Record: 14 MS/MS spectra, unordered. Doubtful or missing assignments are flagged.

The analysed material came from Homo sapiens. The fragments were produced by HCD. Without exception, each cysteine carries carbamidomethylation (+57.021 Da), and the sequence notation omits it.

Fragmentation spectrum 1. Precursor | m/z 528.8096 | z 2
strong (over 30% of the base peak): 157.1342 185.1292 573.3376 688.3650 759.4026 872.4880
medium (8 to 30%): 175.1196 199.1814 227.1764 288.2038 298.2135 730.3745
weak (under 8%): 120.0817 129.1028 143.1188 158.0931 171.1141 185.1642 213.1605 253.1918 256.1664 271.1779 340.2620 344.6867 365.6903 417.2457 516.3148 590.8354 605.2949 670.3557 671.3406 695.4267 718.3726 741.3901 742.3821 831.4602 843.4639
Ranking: {"ALLAN[Deamidated]GVELR": "99%"}
Precursor neutral mass: 1055.605 Da
Annotation: 157.1342: a2, 158.0931: y1-NH3, 175.1196: y1, 185.1292: b2, 199.1814: int LL-CO, 227.1764: int LL, 271.1779: y2-NH3, 288.2038: y2, 298.2135: b3, 344.6867: y6++, 417.2457: y3, 516.3148: y4, 573.3376: y5, 670.3557: y6-H2O, 671.3406: y6-NH3, 688.3650: y6, 741.3901: y7-H2O, 742.3821: y7-NH3, 759.4026: y7, 872.4880: y8

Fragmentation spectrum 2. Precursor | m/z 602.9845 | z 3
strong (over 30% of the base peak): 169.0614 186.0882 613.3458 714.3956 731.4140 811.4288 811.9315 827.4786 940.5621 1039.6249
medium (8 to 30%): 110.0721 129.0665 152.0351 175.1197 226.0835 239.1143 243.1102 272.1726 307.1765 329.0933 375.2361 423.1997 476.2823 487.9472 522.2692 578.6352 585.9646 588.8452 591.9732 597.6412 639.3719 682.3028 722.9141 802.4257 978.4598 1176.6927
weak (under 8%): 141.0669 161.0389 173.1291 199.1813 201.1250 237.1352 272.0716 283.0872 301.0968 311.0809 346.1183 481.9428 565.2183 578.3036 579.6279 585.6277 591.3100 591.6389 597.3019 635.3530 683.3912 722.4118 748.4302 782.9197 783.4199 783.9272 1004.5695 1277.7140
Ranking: {"QGCPSTHVLLTHTISR": "95%"}
Precursor neutral mass: 1805.932 Da
Annotation: 110.0721: immonium H, 169.0614: b2-NH3, 173.1291: int IS-CO, 175.1197: y1, 186.0882: b2, 201.1250: int IS, 237.1352: int HV, 239.1143: int TH, 307.1765: y5++, 329.0933: b3-NH3, 346.1183: b3, 375.2361: y3, 423.1997: int PSTH, 476.2823: y4, 487.9472: y13+++, 522.2692: int PSTHV, 588.8452: y10++, 597.3019: p-NH3+++, 613.3458: y5, 635.3530: int PSTHVL, 639.3719: y11++, 714.3956: y6, 722.4118: y13-H2O++, 731.4140: y13++, 802.4257: y14-H2O++, 811.4288: y14++, 811.9315: y14++ M+1, 827.4786: y7, 940.5621: y8, 1039.6249: y9, 1176.6927: y10, 1277.7140: y11

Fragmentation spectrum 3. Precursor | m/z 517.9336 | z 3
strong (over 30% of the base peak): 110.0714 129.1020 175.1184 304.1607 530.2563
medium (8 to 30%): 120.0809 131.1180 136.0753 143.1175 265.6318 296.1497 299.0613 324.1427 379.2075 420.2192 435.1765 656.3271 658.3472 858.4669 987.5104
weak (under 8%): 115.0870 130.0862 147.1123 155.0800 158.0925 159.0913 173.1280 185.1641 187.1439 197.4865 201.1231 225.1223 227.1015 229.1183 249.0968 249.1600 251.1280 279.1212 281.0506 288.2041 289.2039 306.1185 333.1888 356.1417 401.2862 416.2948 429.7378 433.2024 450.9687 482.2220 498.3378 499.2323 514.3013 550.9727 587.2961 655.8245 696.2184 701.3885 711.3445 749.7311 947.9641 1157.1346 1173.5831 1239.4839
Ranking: {"IQHWESLKPEER": "99%"}
Precursor neutral mass: 1550.779 Da
Annotation: 110.0714: immonium H, 158.0925: y1-NH3, 159.0913: immonium W, 173.1280: int SL-CO, 175.1184: y1, 201.1231: int SL, 225.1223: b2-NH3, 227.1015: int PE, 265.6318: y4++, 296.1497: int HW-CO, 304.1607: y2, 324.1427: int HW, 356.1417: int PEE, 379.2075: b3, 429.7378: y7++, 433.2024: y3, 530.2563: y4, 587.2961: y9++, 655.8245: y10++, 658.3472: y5, 711.3445: y11-NH3++, 858.4669: y7, 987.5104: y8, 1173.5831: y9

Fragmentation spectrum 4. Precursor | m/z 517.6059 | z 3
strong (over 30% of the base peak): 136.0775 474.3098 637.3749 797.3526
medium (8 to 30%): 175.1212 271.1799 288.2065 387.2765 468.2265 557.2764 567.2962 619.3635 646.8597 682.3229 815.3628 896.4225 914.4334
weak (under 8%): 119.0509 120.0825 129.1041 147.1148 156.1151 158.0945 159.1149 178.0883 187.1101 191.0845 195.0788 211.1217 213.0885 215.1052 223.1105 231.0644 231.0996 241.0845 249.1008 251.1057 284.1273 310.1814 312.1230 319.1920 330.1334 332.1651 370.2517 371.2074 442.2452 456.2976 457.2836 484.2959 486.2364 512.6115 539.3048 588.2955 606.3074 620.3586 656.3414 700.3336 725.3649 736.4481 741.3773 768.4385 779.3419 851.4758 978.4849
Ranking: {"QLSRVDDVYSVLR selected as M+1": "55%", "Q[Deamidated]LSRVDDVYSVLR": "35%"}
Precursor neutral mass: 1549.796 Da (M+1 peak)
Annotation, assuming the first: 136.0775: immonium Y, 158.0945: y1-NH3, 159.1149: int SV-CO, 175.1212: y1, 187.1101: int SV, 215.1052: int VD, 223.1105: int YS-CO, 231.0644: int DD, 251.1057: int YS, 271.1799: y2-NH3, 288.2065: y2, 319.1920: y5++, 330.1334: int VDD, 370.2517: y3-NH3, 371.2074: int RVD, 387.2765: y3, 456.2976: y4-H2O, 457.2836: y4-NH3, 474.3098: y4, 486.2364: int RVDD, 619.3635: y5-H2O, 637.3749: y5, 736.4481: y6, 851.4758: y7

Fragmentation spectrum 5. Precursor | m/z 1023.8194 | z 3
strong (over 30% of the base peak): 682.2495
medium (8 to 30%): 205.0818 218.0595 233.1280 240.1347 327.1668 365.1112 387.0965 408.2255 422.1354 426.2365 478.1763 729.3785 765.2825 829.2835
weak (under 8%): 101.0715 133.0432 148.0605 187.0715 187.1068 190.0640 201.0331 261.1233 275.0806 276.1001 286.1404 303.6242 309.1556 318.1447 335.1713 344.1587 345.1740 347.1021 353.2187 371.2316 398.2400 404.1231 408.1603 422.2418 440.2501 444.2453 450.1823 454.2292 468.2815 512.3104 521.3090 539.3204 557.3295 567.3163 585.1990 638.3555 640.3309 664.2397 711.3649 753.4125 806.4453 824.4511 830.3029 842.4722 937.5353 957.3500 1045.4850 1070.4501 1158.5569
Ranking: {"ASVSVLGDILGSAMQNTQNLLQM[Oxidation]PYGCGE": "90%"}
Precursor neutral mass: 3068.436 Da
Annotation: 101.0715: immonium Q, 133.0432: immonium C(cam), 148.0605: y1, 187.0715: y2-H2O, 187.1068: int SV, 190.0640: int GC-CO, 205.0818: y2, 218.0595: int GC, 233.1280: int PY-CO, 240.1347: b3-H2O, 261.1233: int PY, 275.0806: int GCG, 276.1001: int QM[Oxidation], 286.1404: int LGD, 318.1447: int PYG, 327.1668: b4-H2O, 344.1587: int QNT, 345.1740: b4, 347.1021: y3-H2O, 365.1112: y3, 371.2316: int ILGS, 404.1231: y4-H2O, 408.1603: int M[Oxidation]PY, 422.1354: y4, 426.2365: b5-H2O, 444.2453: b5, 478.1763: int PYGC, 539.3204: b6-H2O, 557.3295: b6, 585.1990: y5, 664.2397: y6-H2O, 682.2495: y6, 711.3649: b8-H2O, 729.3785: b8, 765.2825: y7-CH4SO, 824.4511: b9-H2O, 829.2835: y7, 842.4722: b9, 937.5353: b10-H2O, 957.3500: y8

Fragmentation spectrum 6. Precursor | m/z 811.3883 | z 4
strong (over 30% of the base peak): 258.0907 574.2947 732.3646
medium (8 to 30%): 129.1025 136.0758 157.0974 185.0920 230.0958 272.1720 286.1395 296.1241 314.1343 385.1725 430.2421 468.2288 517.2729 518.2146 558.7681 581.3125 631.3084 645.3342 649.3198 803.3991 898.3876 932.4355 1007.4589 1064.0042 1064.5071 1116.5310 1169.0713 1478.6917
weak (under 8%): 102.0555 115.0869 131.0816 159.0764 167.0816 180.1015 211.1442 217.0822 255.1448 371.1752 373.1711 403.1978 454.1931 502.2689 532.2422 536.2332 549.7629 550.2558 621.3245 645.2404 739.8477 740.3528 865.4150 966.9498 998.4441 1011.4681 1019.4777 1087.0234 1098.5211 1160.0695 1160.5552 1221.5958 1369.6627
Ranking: {"GVESYLPCPLLPSYHCPGVPSEASAGSGTPR": "99%"}
Precursor neutral mass: 3241.524 Da
Annotation: 102.0555: immonium E, 129.1025: a2, 131.0816: int AS-CO, 136.0758: immonium Y, 157.0974: b2, 159.0764: int AS, 167.0816: int PS-H2O, 185.0920: int PS, 211.1442: int LP, 217.0822: int ES, 230.0958: int PC-CO, 255.1448: y2-NH3, 258.0907: int PC, 272.1720: y2, 286.1395: b3, 296.1241: int PSE-H2O, 314.1343: int PSE, 371.1752: int LPC, 373.1711: b4, 385.1725: int PSEA, 430.2421: y4, 468.2288: int LPCP, 517.2729: y5, 536.2332: b5, 549.7629: y12-H2O++, 550.2558: y12-NH3++, 558.7681: y12++, 574.2947: y6, 581.3125: int PCPLL, 621.3245: a6, 631.3084: b6-H2O, 645.3342: y7, 649.3198: b6, 732.3646: y8, 803.3991: y9, 865.4150: y25+++, 932.4355: y10, 998.4441: y20-H2O++, 1007.4589: y20++, 1019.4777: y11, 1064.0042: b19++, 1064.5071: b19++ M+1, 1098.5211: b10-H2O, 1116.5310: b10, 1160.0695: y23-H2O++, 1160.5552: y23-NH3++, 1169.0713: y23++, 1369.6627: y15

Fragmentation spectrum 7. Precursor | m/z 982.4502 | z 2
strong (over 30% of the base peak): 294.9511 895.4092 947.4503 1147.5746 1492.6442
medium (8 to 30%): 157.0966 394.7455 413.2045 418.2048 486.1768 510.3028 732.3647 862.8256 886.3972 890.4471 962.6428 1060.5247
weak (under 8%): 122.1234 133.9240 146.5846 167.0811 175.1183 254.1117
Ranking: {"SSPSLDDDSLGSANSLQDR": "99%"}
Precursor neutral mass: 1962.886 Da
Annotation: 175.1183: y1, 254.1117: b3-H2O, 413.2045: int PSLD, 418.2048: y3, 732.3647: y6, 886.3972: y17-H2O++, 890.4471: y8, 895.4092: y17++, 947.4503: y9, 1060.5247: y10, 1147.5746: y11, 1492.6442: y14

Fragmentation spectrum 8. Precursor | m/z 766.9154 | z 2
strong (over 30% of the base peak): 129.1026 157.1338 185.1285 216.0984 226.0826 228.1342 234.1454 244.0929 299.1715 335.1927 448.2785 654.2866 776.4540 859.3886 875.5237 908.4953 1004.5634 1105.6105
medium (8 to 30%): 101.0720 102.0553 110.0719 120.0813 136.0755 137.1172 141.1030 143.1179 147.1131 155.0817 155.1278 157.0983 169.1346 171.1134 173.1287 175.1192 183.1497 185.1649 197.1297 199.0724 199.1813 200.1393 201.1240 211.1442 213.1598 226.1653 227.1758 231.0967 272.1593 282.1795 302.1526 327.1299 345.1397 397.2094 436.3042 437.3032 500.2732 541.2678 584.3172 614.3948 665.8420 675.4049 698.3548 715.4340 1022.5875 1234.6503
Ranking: {"ALNETEVTNIITSK": "99%"}
Precursor neutral mass: 1531.816 Da
Annotation: 102.0553: immonium E, 129.1026: y1-H2O, 147.1131: y1, 157.1338: a2, 185.1285: b2, 234.1454: y2, 299.1715: b3, 327.1299: int NET-H2O, 335.1927: y3, 345.1397: int NET, 448.2785: y4, 665.8420: y12-H2O++, 675.4049: y6, 776.4540: y7, 875.5237: y8, 1004.5634: y9, 1105.6105: y10, 1234.6503: y11

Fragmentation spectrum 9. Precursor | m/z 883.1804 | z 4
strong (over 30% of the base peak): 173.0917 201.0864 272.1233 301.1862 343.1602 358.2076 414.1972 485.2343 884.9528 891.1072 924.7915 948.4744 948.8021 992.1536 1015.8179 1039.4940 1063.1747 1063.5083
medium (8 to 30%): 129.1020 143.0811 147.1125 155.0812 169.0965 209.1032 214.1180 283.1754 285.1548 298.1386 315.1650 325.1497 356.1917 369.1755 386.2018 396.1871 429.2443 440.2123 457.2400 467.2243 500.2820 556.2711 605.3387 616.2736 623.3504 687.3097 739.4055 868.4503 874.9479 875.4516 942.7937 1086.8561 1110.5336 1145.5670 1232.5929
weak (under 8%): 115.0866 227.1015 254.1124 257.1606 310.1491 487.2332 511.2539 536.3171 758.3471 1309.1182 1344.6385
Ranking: {"AEAAAAAMATPARPGEAEDAAERPLQDEPAAAAGPGK": "90%"}
Precursor neutral mass: 3528.692 Da
Annotation: 115.0866: int AA-CO, 129.1020: y1-H2O, 143.0811: int AA, 147.1125: y1, 155.0812: int PG, 169.0965: int PA, 173.0917: a2, 201.0864: b2, 214.1180: int AAA, 227.1015: int EP, 254.1124: b3-H2O, 272.1233: b3, 283.1754: y3-H2O, 285.1548: int AAAA, 298.1386: int EPA, 301.1862: y3, 315.1650: a4, 325.1497: b4-H2O, 343.1602: b4, 358.2076: y4, 369.1755: int EPAA, 386.2018: a5, 396.1871: b5-H2O, 414.1972: b5, 429.2443: y5, 457.2400: a6, 467.2243: b6-H2O, 485.2343: b6, 500.2820: y6, 556.2711: b7, 687.3097: b8, 739.4055: y9, 758.3471: b9, 868.4503: y10, 874.9479: y18++, 875.4516: y18++ M+1, 891.1072: y27+++, 924.7915: y28+++, 948.4744: y29+++, 948.8021: y29+++ M+1, 992.1536: y30+++, 1015.8179: y31+++, 1063.1747: y33+++, 1063.5083: y33+++ M+1, 1086.8561: y34+++, 1110.5336: y35+++

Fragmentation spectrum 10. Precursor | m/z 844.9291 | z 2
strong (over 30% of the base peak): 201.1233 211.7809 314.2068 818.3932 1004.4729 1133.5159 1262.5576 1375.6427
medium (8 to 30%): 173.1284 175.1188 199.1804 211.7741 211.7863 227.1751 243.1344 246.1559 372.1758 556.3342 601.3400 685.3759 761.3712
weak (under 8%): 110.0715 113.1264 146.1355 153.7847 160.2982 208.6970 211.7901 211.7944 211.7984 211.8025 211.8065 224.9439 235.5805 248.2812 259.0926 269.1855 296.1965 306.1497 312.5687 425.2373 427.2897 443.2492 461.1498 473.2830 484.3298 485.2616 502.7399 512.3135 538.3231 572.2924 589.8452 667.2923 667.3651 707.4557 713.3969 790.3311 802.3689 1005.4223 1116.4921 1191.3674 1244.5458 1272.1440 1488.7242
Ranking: {"SLILEEWGCQNLAR": "99%"}
Precursor neutral mass: 1687.844 Da
Annotation: 173.1284: a2, 175.1188: y1, 199.1804: int LI-CO, 201.1233: b2, 227.1751: int LI, 243.1344: int LE, 246.1559: y2, 259.0926: int EE, 296.1965: b3-H2O, 314.2068: b3, 372.1758: int LEE, 427.2897: b4, 473.2830: y4, 485.2616: int ILEE, 502.7399: y8++, 538.3231: b5-H2O, 556.3342: b5, 601.3400: y5, 667.3651: b6-H2O, 685.3759: b6, 761.3712: y6, 818.3932: y7, 1004.4729: y8, 1116.4921: y9-NH3, 1133.5159: y9, 1244.5458: y10-H2O, 1262.5576: y10, 1375.6427: y11, 1488.7242: y12

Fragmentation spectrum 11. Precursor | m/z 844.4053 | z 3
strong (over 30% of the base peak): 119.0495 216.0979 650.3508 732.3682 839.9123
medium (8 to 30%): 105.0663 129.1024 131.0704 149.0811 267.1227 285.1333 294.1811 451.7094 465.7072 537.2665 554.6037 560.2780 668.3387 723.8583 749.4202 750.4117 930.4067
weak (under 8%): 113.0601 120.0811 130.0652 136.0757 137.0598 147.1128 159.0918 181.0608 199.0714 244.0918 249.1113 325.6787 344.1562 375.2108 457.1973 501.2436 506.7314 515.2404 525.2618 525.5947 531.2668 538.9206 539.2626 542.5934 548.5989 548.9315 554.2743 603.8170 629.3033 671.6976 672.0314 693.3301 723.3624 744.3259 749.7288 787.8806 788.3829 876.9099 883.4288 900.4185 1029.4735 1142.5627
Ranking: {"[Carbamyl]-AMGIHGDKSQQERDWVLNEFK": "90%"}
Precursor neutral mass: 2530.194 Da
Annotation: 120.0811: immonium F, 129.1024: y1-H2O, 147.1128: y1, 159.0918: immonium W, 216.0979: int SQ, 244.0918: int NE, 294.1811: y2, 325.6787: y5++, 344.1562: int SQQ, 375.2108: y6++, 537.2665: y4, 603.8170: y9++, 650.3508: y5, 668.3387: y10++, 723.3624: y11-H2O++, 723.8583: y11-NH3++, 732.3682: y11++, 749.4202: y6, 787.8806: y12-NH3++, 788.3829: y12-NH3++ M+1, 839.9123: y13++

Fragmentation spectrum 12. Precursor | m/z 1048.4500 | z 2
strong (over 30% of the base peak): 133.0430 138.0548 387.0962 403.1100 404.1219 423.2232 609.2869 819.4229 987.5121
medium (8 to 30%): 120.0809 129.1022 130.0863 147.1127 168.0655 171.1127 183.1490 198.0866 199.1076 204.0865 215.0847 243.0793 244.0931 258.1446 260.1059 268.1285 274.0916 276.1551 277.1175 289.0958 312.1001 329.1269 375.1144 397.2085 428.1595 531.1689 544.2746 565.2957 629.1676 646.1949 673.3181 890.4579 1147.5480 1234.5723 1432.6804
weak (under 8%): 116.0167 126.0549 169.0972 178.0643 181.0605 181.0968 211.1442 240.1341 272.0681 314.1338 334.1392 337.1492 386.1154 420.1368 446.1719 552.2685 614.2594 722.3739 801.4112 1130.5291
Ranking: {"CVCQDPTSCPAPIGEFEK selected as M+1": "90%"}
Precursor neutral mass: 2094.885 Da (M+1 peak)
Annotation: 120.0809: immonium F, 129.1022: y1-H2O, 130.0863: y1-NH3, 133.0430: a1, 147.1127: y1, 169.0972: int PA, 171.1127: int IG, 181.0968: int PT-H2O, 183.1490: int PI-CO, 199.1076: int PT, 211.1442: int PI, 244.0931: int QD, 258.1446: y2-H2O, 260.1059: b2, 276.1551: y2, 277.1175: int EF, 289.0958: int CQ, 314.1338: int DPT, 329.1269: int CPA, 334.1392: int GEF, 397.2085: int PIGE, 404.1219: int CQD, 420.1368: b3, 423.2232: y3, 446.1719: int PTSC, 531.1689: b4-NH3, 544.2746: int PIGEF, 552.2685: y4, 565.2957: int PAPIGE, 609.2869: y5, 614.2594: int PTSCPA, 646.1949: b5-NH3, 673.3181: int PIGEFE, 722.3739: y6, 801.4112: y7-H2O, 819.4229: y7, 890.4579: y8, 987.5121: y9, 1147.5480: y10, 1234.5723: y11, 1432.6804: y13

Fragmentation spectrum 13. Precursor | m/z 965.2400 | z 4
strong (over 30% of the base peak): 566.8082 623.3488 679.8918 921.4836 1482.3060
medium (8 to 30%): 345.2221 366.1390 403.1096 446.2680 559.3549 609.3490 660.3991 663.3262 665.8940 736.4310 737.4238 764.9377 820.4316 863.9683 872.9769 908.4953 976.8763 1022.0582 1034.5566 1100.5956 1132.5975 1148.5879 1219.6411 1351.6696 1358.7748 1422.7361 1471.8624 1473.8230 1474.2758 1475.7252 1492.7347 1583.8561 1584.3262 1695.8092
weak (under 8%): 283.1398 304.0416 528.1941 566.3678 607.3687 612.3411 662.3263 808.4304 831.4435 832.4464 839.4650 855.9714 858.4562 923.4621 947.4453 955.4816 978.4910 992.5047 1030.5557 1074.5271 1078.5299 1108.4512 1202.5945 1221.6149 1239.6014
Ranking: {"PSCCHPRLSLHRPALEDLLLGSEANLTCTLTGLR": "90%"}
Precursor neutral mass: 3856.931 Da
Annotation: 345.2221: y3, 446.2680: y4, 559.3549: y5, 660.3991: y6, 808.4304: b21+++, 820.4316: y7, 921.4836: y8, 1034.5566: y9, 1148.5879: y10, 1219.6411: y11, 1475.7252: y14-NH3, 1482.3060: y27++, 1492.7347: y14

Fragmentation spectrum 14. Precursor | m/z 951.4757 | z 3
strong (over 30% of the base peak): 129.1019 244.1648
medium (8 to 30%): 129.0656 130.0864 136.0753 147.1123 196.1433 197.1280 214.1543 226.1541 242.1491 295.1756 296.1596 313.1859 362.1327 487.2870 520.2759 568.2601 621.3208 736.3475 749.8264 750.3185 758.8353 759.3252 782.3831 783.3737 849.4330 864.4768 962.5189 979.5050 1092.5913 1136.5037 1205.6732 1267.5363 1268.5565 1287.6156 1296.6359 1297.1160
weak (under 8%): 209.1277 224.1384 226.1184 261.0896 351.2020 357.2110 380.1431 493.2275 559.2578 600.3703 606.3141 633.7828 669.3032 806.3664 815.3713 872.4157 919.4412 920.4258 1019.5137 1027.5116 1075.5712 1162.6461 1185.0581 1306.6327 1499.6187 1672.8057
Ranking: {"QIAMENIHSEMYSLLIDTYIKDPK": "90%"}
Precursor neutral mass: 2851.405 Da
Annotation: 129.1019: y1-H2O, 130.0864: y1-NH3, 136.0753: immonium Y, 147.1123: y1, 214.1543: a2, 224.1384: b2-H2O, 226.1541: y2-H2O, 242.1491: b2, 244.1648: y2, 261.0896: int ME, 295.1756: b3-H2O, 296.1596: b3-NH3, 313.1859: b3, 357.2110: int IKD, 362.1327: int DTY-H2O, 380.1431: int DTY, 487.2870: y4, 493.2275: int IDTY, 520.2759: int YIKD, 568.2601: b10-H2O++, 600.3703: y5, 633.7828: b11-H2O++, 669.3032: b6-H2O, 758.8353: b13-H2O++, 759.3252: b13-NH3++, 782.3831: b7-H2O, 783.3737: b7-NH3, 815.3713: b14-H2O++, 864.4768: y7, 919.4412: b8-H2O, 920.4258: b8-NH3, 979.5050: y8, 1075.5712: y9-NH3, 1092.5913: y9, 1136.5037: b10-NH3, 1205.6732: y10, 1267.5363: b11-NH3